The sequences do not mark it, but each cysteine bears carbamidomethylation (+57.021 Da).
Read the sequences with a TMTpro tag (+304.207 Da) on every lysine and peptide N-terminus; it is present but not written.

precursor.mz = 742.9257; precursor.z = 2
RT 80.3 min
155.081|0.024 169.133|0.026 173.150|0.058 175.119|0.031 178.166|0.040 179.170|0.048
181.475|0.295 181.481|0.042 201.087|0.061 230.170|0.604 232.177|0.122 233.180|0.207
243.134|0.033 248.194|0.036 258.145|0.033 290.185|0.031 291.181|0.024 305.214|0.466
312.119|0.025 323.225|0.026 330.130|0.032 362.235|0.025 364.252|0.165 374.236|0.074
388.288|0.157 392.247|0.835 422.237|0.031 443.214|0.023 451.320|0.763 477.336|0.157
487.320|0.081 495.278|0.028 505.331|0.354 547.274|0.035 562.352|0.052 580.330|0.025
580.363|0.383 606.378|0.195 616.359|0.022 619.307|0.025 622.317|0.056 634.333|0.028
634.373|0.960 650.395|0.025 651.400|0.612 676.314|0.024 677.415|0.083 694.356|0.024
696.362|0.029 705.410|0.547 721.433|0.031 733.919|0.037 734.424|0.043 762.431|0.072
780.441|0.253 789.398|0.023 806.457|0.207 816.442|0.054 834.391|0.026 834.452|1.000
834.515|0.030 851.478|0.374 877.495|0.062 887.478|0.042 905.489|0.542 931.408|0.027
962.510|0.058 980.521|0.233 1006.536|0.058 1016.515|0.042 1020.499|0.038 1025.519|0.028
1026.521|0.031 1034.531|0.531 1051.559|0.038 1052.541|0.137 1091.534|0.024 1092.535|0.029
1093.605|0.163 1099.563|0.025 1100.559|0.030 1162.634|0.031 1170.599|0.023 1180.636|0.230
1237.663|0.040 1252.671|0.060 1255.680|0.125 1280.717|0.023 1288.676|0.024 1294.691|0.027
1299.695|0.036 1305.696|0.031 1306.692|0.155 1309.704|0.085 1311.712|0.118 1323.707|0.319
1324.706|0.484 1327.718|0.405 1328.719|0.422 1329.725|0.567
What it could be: {"SLEAQ(+0.98)AEK": "secure"}
Modified residues: deamidation on Q5
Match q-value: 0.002
Precursor neutral mass: 1483.837 Da
Residues whose order the peaks leave open: none
Annotated peaks:
- 834.452: b5
- 634.373: b3
- 392.247: b1
- 451.320: y1
- 651.400: y3
- 705.410: b4
- 905.489: b6
- 1034.531: b7
- 305.214: cleaved tag
- 580.363: y2
- 851.478: y5
- 505.331: b2
- 780.441: y4
- 980.521: y6
- 806.457: a5
- 606.378: a3
- 364.252: a1
- 1093.605: y7
- 477.336: a2
- 677.415: a4
- 487.320: b2-18
- 762.431: y4-18
- 877.495: a6
- 201.087: int(EA)
- 962.510: y6-18
- 1006.536: a7
- 816.442: b5-18
- 562.352: y2-18
- 734.424: precursor-18^2+i
- 1016.515: b7-18
- 887.478: b6-18
- 733.919: precursor-18^2
- 243.134: int(LE)
- 330.130: int(EAQ(+0.98))
- 312.119: int(EAQ(+0.98)-18)
- 443.214: int(LEAQ(+0.98))
- 616.359: b3-18

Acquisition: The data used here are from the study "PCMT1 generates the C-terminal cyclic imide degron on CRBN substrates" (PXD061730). Species listed for the study: Homo sapiens and Mus musculus. Conditions of this sample: run type: fraction series; material: hippocampus; tmt channels: wild type and Crbn knockout mice (4 each); fraction: 10. Digested with trypsin. How were the spectra acquired? On Orbitrap Eclipse, using HCD.